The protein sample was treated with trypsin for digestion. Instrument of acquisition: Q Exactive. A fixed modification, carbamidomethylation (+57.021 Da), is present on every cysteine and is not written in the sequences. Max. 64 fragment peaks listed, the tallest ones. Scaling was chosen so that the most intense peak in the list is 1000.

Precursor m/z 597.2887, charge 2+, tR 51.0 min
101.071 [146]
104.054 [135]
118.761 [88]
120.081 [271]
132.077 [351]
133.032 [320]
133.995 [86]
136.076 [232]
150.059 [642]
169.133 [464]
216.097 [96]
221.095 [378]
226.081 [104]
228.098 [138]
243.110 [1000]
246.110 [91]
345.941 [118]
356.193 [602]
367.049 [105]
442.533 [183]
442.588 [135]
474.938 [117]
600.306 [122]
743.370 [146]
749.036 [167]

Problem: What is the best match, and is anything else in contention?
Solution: NQILMQSGTAM
Conf.: very strong

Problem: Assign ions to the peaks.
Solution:
m/z 101.071: Imm-Q
m/z 104.054: Imm-M
m/z 150.059: y(1)
m/z 216.097: int(QS)
m/z 221.095: y(2)
m/z 226.081: b(2)-NH3
m/z 228.098: int(SGT-H2O)
m/z 243.110: b(2)
m/z 246.110: int(SGT)
m/z 356.193: b(3)

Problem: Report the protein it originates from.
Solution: Flagellin (HMPREF9195_00385, A0AA87NND2, Treponema medium), residues 259 to 269.

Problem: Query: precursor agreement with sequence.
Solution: +4.0 ppm, based on a calculated m/z of 597.2863.

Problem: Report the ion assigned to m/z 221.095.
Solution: At m/z 221.095 the ion is y(2), which denotes the last 2 residues (AM), charge 1+.

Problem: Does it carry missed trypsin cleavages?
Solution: Zero missed sites.